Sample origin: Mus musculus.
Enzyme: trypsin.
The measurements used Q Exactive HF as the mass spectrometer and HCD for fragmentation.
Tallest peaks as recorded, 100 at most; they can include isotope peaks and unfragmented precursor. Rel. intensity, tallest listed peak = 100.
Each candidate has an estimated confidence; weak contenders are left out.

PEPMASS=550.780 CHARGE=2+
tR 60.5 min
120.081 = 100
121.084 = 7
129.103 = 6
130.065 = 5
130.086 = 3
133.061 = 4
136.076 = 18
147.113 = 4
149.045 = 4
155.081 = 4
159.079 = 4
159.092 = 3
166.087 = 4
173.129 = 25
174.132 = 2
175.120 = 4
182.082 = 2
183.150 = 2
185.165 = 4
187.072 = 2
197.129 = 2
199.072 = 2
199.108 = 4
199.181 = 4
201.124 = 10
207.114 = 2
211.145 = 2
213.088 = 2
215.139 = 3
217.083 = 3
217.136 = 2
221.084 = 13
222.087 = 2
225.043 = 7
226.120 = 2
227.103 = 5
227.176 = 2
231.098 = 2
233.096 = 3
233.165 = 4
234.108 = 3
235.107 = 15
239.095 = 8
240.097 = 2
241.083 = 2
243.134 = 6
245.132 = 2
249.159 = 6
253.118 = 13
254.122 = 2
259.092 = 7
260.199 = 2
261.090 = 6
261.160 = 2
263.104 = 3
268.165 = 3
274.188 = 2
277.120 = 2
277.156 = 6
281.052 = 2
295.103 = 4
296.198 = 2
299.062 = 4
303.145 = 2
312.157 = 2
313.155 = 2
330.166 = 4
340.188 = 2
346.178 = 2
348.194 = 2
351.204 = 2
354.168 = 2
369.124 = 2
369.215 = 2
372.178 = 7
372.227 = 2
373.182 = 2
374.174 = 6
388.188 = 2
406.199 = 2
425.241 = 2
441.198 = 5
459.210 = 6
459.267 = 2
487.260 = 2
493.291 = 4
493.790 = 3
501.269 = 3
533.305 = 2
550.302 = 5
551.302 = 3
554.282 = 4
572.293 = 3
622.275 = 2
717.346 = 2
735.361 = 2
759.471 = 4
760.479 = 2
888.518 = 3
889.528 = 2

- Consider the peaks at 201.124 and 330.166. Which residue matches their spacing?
  The separation is 129.042, consistent with glutamate (E) at residue mass 129.043.

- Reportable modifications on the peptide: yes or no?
  Negative.

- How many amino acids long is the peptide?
  9 amino acid residues.

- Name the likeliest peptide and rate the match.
  SLEEIYLFS 99%

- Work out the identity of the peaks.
  120.081 [imm. F]; 121.084 [imm. F isotope]; 136.076 [imm. Y]; 173.129 [a2]; 174.132 [a2 isotope]; 201.124 [b2]; 215.139 [LE-CO internal]; 231.098 [EE-CO internal]; 233.165 [LF-CO internal]; 235.107 [y2-H2O]; 241.083 [EE-H2O internal]; 243.134 [LE internal]; 249.159 [IY-CO internal]; 253.118 [y2]; 254.122 [y2 isotope]; 259.092 [EE internal]; 261.160 [LF internal]; 277.156 [IY internal]; 312.157 [b3-H2O]; 330.166 [b3]; 348.194 [y3-H2O]; 354.168 [LEE-H2O internal]; 372.178 [LEE internal]; 373.182 [LEE internal isotope]; 388.188 [EIY-H2O internal]; 406.199 [EIY internal]; 441.198 [b4-H2O]; 459.210 [b4]; 554.282 [b5-H2O]; 572.293 [b5]; 717.346 [b6-H2O]; 735.361 [b6]

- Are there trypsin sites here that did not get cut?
  None present.

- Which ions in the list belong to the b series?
  b2, b3, b4, b5 and b6.

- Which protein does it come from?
  Small ribosomal subunit protein uS5 (Rps2, P25444), residues 77 to 85.

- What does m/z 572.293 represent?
  The annotation at m/z 572.293 is b5, which stands for the first 5 residues (SLEEI), charge 1+.